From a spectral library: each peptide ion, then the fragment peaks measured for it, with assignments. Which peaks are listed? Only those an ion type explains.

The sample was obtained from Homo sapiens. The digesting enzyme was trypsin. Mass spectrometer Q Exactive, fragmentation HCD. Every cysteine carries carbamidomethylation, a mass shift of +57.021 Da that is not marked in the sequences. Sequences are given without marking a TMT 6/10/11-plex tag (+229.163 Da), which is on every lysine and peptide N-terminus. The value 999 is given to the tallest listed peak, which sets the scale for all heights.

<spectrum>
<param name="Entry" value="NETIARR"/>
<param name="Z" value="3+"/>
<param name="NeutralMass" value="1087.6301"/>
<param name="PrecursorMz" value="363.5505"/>
<mz>157.108 158.092 175.119 187.144 201.632 215.138 228.145 230.170 258.173 299.693 308.697 313.207 314.193 316.218 344.213 357.546 373.220 385.230 402.257 445.260 473.255 498.314 515.340 546.307 556.293 574.303 599.362 616.389 728.405</mz>
<intensity>65 112 999 75 33 20 25 725 32 20 167 28 70 87 596 29 28 591 127 260 624 288 28 132 100 333 91 23 40</intensity>
<ann>"y1-H2O" "y1-NH3" "y1" "internal TI-CO" "y3^2" "internal TI" "internal AR" "intact tag" "y4^2" "y5-H2O^2" "y5^2" "y2-H2O" "y2-NH3" "a1" "b1" "p-H2O^3" "y6^2" "y3-NH3" "y3" "a2" "b2" "y4-NH3" "y4" "a3" "b3-H2O" "b3" "y5-NH3" "y5" "y6-NH3"</ann>
</spectrum>
Est. probability: 98%

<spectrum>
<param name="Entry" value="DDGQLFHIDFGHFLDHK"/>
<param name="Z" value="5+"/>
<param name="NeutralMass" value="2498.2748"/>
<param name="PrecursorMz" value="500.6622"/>
<mz>120.081 167.093 195.088 223.155 230.170 251.150 257.140 257.171 285.135 301.115 314.683 342.157 345.197 362.225 366.177 371.226 376.276 398.219 444.760 457.182 460.224 513.249 513.291 513.335 517.245 521.761 532.281 532.618 615.335 617.310 626.813 628.362 635.819 645.304 672.848 730.392 741.366 741.447 758.385 888.433 888.513 905.454</mz>
<intensity>999 44 69 294 782 135 189 420 561 41 75 132 286 41 156 57 991 163 177 152 525 132 161 698 389 83 60 66 86 352 40 241 47 859 155 76 46 224 410 63 221 279</intensity>
<ann>"imm(F)" "internal GH-CO" "internal GH" "internal HI-CO" "intact tag" "internal HI" "internal FH-CO" "y2^2" "internal FH" "internal DGQ" "y3^2" "internal FGH" "b1" "y4-H2O^2" "internal HID" "y4^2" "y1" "internal LFH" "y5^2" "internal DFGH" "b2" "b7-NH3^2" "y6^2" "y2" "b3" "b7^2" "y11^3" "y11^3 iso1" "y8^2" "a4" "b9-H2O^2" "y3" "b9^2" "b4" "y9^2" "a5" "b5-NH3" "y4" "b5" "b6-NH3" "y5" "b6"</ann>
</spectrum>
Est. probability: 99%

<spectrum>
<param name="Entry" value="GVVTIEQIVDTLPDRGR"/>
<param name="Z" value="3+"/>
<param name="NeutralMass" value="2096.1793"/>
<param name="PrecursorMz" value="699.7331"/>
<mz>175.119 187.144 194.624 197.128 215.139 230.170 232.140 240.097 243.134 258.108 259.196 287.192 292.151 300.664 316.151 353.183 357.206 358.265 371.192 371.215 386.260 388.241 398.725 407.730 426.211 456.730 457.333 485.328 486.242 514.778 558.381 568.365 582.310 583.292 586.376 600.322 626.841 635.348 681.450 693.729 694.064 696.378 796.442 797.428 800.506 814.452 828.502 911.471 912.452 928.567 929.477 956.561 1010.541 1011.524 1028.548 1069.647 1124.611 1252.671 1283.736</mz>
<intensity>116 232 629 27 58 260 333 127 51 124 47 162 60 236 43 27 90 181 61 136 351 336 52 652 42 27 63 430 26 62 26 296 127 310 999 190 59 50 135 26 80 82 114 179 115 171 662 75 174 71 78 596 56 146 53 87 40 51 134</intensity>
<ann>"y1" "internal TI-CO" "y3^2" "internal TI-H2O" "internal TI" "intact tag" "y2" "internal EQ-H2O" "y4-H2O^2" "internal EQ" "a1" "b1" "y5-NH3^2" "y5^2" "internal VDT" "internal IEQ-H2O" "y6^2" "a2" "internal IEQ" "y3-NH3" "b2" "y3" "y7-H2O^2" "y7^2" "internal PDRG" "y8-NH3^2" "a3" "b3" "y4-NH3" "y9^2" "a4" "b4-H2O" "y5-H2O" "y5-NH3" "b4" "y5" "y11-NH3^2" "y11^2" "b5-H2O" "p-H2O^3" "p-NH3^3" "y6-NH3" "y7-H2O" "y7-NH3" "a6" "y7" "b6" "y8-H2O" "y8-NH3" "a7" "y8" "b7" "y9-H2O" "y9-NH3" "y9" "b8" "y10-NH3" "y11-NH3" "b10"</ann>
</spectrum>
Est. probability: 99%

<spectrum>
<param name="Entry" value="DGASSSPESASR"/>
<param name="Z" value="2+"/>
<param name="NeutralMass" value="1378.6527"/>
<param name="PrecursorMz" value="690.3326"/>
<mz>175.118 227.103 230.170 245.124 314.135 345.197 403.195 420.219 473.256 560.288 646.317 647.317 681.328 716.339 733.348 734.351 907.410 960.452 1035.468 1047.479</mz>
<intensity>818 243 410 220 158 707 207 920 334 309 193 219 672 335 228 999 342 318 966 371</intensity>
<ann>"y1" "internal PE" "intact tag" "y2-NH3" "internal SPE" "b1" "y4-NH3" "y4" "b3" "b4" "y6" "b5" "p-H2O^2" "b6-H2O" "y7" "b6" "y9" "b8" "y11" "b9"</ann>
</spectrum>
Est. probability: 99%

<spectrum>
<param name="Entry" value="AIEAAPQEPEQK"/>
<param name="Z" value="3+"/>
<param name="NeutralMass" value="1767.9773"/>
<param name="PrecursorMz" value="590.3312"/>
<mz>198.124 199.108 209.092 226.119 227.103 230.170 240.098 258.108 273.213 301.208 355.161 365.718 376.276 386.296 414.292 486.323 487.309 504.334 515.338 543.334 586.376 614.371 633.378 657.413 667.401 685.408 713.400 730.430 841.460 859.469 882.531 910.522 970.509 1022.545 1039.564</mz>
<intensity>99 142 26 415 129 919 49 76 77 182 251 136 606 71 171 44 142 400 45 627 85 999 271 166 21 966 55 725 39 85 18 54 24 26 52</intensity>
<ann>"internal PQ-CO" "internal EP-CO" "internal EP-H2O" "internal PQ" "internal EP" "intact tag" "internal QE-H2O" "internal QE" "a1" "b1" "internal PQE" "y4^2" "y1" "a2" "b2" "y2-H2O" "y2-NH3" "y2" "a3" "b3" "a4" "b4" "y3" "a5" "b5-H2O" "b5" "y4-NH3" "y4" "y5-H2O" "y5" "a7" "b7" "y6-NH3" "b8-NH3" "b8"</ann>
</spectrum>
Est. probability: 99%

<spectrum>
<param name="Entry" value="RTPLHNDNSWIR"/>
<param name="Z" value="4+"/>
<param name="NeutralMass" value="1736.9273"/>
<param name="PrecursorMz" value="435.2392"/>
<mz>158.092 159.092 175.119 193.639 229.131 230.077 230.171 244.163 246.123 252.109 271.176 274.118 278.843 288.203 316.857 349.231 355.199 367.136 386.271 409.248 417.761 457.255 466.270 470.292 474.282 523.289 523.782 532.296 543.303 561.314 580.805 584.372 589.318 658.332 669.462 675.357 680.430 697.457 773.359 790.384 887.396</mz>
<intensity>180 530 905 85 84 76 298 29 96 68 282 127 103 999 227 485 295 30 28 58 755 83 30 257 505 28 112 316 27 409 169 32 216 89 147 187 225 241 85 64 26</intensity>
<ann>"y1-NH3" "imm(W)" "y1" "b1^2" "y3-NH3^2" "internal ND" "intact tag" "b2^2" "internal SW-CO" "internal HN" "y2-NH3" "internal SW" "b5^3" "y2" "b6^3" "b4^2" "b7^3" "internal HND" "b1" "b5-NH3^2" "b5^2" "y3-NH3" "b6-NH3^2" "b2-NH3" "y3" "b7-H2O^2" "b7-NH3^2" "b7^2" "y4-H2O" "y4" "b8-NH3^2" "b3" "b8^2" "y5-NH3" "a4" "y5" "b4-NH3" "b4" "y6-NH3" "y6" "y7-NH3"</ann>
</spectrum>
Est. probability: 99%